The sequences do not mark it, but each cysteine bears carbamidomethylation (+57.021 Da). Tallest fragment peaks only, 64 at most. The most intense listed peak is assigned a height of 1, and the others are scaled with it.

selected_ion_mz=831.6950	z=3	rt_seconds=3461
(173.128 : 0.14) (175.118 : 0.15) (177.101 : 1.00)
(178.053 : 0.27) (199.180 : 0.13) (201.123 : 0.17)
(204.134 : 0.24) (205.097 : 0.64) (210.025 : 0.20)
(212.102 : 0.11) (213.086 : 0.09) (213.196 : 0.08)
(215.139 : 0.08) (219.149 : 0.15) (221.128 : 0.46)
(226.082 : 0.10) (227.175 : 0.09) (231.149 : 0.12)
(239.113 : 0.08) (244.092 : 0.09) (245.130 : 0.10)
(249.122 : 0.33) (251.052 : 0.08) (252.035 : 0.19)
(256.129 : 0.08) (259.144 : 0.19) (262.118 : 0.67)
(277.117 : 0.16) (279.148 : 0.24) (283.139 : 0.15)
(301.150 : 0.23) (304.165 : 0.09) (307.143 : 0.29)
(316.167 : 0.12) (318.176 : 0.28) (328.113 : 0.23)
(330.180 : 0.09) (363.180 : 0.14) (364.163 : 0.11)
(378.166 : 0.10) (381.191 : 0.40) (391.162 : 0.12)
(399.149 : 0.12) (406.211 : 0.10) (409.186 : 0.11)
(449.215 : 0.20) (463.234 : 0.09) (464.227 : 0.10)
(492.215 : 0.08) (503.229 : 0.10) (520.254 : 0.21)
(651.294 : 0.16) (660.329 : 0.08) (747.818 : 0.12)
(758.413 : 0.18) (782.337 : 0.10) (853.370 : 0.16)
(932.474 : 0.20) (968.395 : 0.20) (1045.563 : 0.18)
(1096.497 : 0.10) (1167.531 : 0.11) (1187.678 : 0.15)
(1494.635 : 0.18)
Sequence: GFGFVTFENPDDAKDAMMAMNGK [confident, 99%]
Formula: C108H161N27O35S3
Calculated mass: 2492.0811 Da
Explained intensity: 64%
Backbone bonds with an ion: 14 of 22
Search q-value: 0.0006
Observed mass: 2492.063 Da
Residues the ladder does not order: G1-F2, V5-N9, A13-K14, G22-K23
Peak annotations:
173.128 int. VT-CO
177.101 a2
201.123 int. VT
204.134 y2
205.097 b2
212.102 int. NP
213.086 int. PD
221.128 int. TF-CO
226.082 int. EN-H2O
244.092 int. EN
249.122 int. TF
262.118 b3
277.117 int. FE
301.150 y3-NH3
304.165 int. GFV
318.176 y3
328.113 int. PDD
378.166 int. TFE
381.191 a4
391.162 int. FEN
399.149 int. PDDA
409.186 b4
449.215 y4
503.229 y5-NH3
520.254 y5
651.294 y6
747.818 y14²⁺
782.337 y7
853.370 y8
968.395 y9
1096.497 b10
1167.531 y11
1494.635 y14

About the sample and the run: The sample originates from Xenopus laevis. Experimental condition: material: oocyte lysate, cross-linked, size-exclusion void-volume fractions; time: stage II oocyte. The peptides come from proteins digested with trypsin. These spectra were measured on Q Exactive.